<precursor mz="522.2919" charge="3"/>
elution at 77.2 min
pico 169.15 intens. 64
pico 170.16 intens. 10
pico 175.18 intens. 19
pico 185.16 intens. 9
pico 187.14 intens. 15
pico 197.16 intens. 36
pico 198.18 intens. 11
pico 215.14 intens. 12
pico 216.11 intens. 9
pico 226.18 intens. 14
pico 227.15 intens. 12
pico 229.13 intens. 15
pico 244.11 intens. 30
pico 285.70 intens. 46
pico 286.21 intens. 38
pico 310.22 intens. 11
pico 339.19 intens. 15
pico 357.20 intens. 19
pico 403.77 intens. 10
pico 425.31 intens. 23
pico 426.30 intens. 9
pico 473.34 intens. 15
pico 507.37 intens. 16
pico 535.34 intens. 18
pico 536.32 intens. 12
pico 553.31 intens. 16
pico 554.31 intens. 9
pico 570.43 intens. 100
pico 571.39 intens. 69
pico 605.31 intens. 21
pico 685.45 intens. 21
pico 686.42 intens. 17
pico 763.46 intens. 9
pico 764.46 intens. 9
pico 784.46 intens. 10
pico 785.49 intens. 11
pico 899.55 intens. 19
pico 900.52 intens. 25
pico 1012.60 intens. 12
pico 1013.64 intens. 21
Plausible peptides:
1. QDLPVIDVDPAVKR, 0.99
Modified residues: none | Calculated monoisotopic mass: 1563.8621 Da | Explained intensity: 46% | Protein: Transketolase (AB1Y20_001619, A0AB34K965) | Position in protein: 561-574 | Protein's organism: Prymnesium parvum | Measured neutral mass: 1563.854 Da
Labelled peaks: 175.18: y1, 226.18: b2-18, 244.11: b2, 285.70: y5^2+, 339.19: b3-18, 357.20: b3, 403.77: y11^3+, 473.34: y4, 535.34: b5-18, 553.31: b5, 570.43: y5, 605.31: y11^2+, 685.45: y6, 763.46: b7-18, 784.46: y7, 899.55: y8, 1012.60: y9

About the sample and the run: Sample origin: Prymnesium parvum. Bottom-up label-free proteomics of the haptophyte alga Prymnesium parvum strain 12B1, aimed at finding tryptic peptides that confirm expression of the putative giant PKZILLA polyketide synthase proteins. One cell pellet was digested and injected three times as technical replicates. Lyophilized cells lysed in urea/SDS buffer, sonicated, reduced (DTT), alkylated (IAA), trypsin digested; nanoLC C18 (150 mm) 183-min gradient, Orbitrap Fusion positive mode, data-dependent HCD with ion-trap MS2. Experimental condition: strain: 12B1; material: lyophilized cell pellet; extract: tryptic peptides (urea/SDS lysate). Enzyme used for proteolysis: trypsin. Fragmentation: HCD; instrument: Orbitrap Fusion. Expect fragment mass errors of up to 0.5 m/z.